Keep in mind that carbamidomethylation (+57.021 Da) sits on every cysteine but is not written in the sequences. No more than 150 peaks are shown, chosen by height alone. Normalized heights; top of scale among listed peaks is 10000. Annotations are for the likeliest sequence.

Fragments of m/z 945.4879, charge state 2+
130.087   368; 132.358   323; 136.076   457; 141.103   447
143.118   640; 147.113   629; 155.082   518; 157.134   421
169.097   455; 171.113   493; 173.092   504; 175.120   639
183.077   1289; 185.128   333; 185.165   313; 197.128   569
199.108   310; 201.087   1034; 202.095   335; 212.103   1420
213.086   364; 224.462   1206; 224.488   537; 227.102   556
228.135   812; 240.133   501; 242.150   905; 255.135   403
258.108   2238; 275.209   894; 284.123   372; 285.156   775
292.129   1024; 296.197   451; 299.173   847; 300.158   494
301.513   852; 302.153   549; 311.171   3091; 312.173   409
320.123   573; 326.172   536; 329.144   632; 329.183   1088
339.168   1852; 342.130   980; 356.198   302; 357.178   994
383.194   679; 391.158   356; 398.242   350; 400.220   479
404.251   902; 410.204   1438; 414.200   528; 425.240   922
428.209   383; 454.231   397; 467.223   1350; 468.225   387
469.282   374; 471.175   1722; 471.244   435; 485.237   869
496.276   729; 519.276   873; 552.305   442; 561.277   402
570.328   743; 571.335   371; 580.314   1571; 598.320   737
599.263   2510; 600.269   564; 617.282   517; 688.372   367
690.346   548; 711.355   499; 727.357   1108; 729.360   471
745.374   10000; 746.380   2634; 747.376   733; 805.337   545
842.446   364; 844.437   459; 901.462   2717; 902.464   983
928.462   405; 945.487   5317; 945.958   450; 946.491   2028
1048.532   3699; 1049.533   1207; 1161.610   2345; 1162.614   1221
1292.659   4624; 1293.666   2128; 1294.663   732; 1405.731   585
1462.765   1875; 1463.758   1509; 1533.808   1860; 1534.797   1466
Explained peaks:
* 147.113 = y1
* 275.209 = y2
* 404.251 = y3
* 519.276 = y4
* 745.374 = y6
* 844.437 = y7
* 901.462 = y8
* 1048.532 = y9
* 1161.610 = y10
* 1292.659 = y11
* 1405.731 = y12
* 1462.765 = y13
* 1533.808 = y14
* 201.087 = b2
* 258.108 = b3
* 357.178 = b4
* 428.209 = b5
* 485.237 = b6
* 598.320 = b7
* 729.360 = b8
* 842.446 = b9
* 130.087 = y1-NH3
* 727.357 = y6-H2O
* 183.077 = b2-H2O
* 339.168 = b4-H2O
* 410.204 = b5-H2O
* 467.223 = b6-H2O
* 580.314 = b7-H2O
* 711.355 = b8-H2O
* 173.092 = a2
* 329.183 = a4
* 400.220 = a5
* 570.328 = a7
* 945.487 = precursor 2+
* 143.118 = internal-VA-CO
* 171.113 = internal-VA
* 197.128 = internal-VP
* 199.108 = internal-PE-CO
* 227.102 = internal-PE
* 228.135 = internal-AGV
* 242.150 = internal-AGI
* 285.156 = internal-GVAG
* 299.173 = internal-AGVA
* 302.153 = internal-GIM
* 326.172 = internal-VPE
* 342.130 = internal-PED
* 383.194 = internal-GVPE
* 471.175 = internal-PEDE
* 599.263 = internal-PEDEK
* 468.225 = b6-H2O M+1
* 571.335 = a7 M+1
* 600.269 = internal-PEDEK M+1
* 746.380 = y6 M+1
* 902.464 = y8 M+1
* 1049.533 = y9 M+1
* 1162.614 = y10 M+1
* 1293.666 = y11 M+1
* 1294.663 = y11 M+2
* 1463.758 = y13 M+1
Peptide call: EAGVAGIMLFGVPEDEKK [secure, 99%]
PTMs: none | Monoisotopic mass: 1888.9605 Da | Precursor mass error: +0.4 ppm | Cleavages seen: 15 of 17 | Protein: Delta-aminolevulinic acid dehydratase (hemB, A0ABY6I9H6) | Location: 74-91 | Measured neutral mass: 1888.961 Da | Order taken from the database: E1-A2, P13-E14

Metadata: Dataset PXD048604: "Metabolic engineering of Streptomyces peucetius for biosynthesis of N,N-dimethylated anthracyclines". The sample comes from Streptomyces peucetius subsp. caesius. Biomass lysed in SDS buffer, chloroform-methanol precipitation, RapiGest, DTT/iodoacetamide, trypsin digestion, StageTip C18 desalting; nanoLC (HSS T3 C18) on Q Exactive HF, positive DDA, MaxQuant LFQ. Proteolytic enzyme: trypsin. Acquired on Q Exactive HF with HCD.